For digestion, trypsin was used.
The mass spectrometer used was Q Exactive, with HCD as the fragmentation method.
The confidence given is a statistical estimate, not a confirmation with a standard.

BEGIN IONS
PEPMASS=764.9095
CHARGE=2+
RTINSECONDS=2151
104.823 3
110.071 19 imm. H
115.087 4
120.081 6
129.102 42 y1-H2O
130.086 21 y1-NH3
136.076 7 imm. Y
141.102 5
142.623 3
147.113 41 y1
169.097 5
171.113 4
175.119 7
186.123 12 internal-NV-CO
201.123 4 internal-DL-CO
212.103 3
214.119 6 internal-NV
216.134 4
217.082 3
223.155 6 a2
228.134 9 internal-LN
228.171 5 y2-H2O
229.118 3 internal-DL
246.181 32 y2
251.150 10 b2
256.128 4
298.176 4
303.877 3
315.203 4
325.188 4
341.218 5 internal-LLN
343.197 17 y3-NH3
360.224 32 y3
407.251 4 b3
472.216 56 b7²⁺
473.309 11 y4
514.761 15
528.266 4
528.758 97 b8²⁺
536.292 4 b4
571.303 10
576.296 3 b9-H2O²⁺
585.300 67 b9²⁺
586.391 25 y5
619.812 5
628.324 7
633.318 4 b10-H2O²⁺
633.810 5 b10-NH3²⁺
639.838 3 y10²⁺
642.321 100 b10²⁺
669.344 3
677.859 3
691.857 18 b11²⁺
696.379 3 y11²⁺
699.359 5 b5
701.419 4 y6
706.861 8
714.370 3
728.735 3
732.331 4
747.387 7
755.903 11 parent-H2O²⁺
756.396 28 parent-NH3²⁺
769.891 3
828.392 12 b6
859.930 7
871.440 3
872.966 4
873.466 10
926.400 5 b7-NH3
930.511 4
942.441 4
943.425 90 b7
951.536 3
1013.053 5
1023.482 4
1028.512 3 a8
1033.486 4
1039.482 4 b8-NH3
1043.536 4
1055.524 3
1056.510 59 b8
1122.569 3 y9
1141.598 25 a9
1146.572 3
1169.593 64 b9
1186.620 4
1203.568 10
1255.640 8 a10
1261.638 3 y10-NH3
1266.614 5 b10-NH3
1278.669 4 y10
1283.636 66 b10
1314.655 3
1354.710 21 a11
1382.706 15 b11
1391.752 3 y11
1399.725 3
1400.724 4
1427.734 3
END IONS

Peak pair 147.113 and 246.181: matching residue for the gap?
Peak-to-peak difference 99.068; matches valine (V), residue mass 99.068.

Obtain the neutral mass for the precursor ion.
1527.804 Da, i.e. (m/z − 1.00728) × 2.

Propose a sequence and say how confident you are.
HLREYQ[+0.9840]DLLNVK, high, 99%

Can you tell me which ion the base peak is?
The peak at m/z 642.321 comes from b10²⁺, that is, the first 10 residues (HLREYQDLLN), charge 2+.

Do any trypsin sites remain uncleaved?
Yes: after R3 (1 in all).

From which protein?
Alpha-internexin (INA, Q16352), residues 375 to 386 (shared; other genes: 3).

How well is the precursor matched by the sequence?
The expected m/z is 764.9095, making the error -0.1 ppm.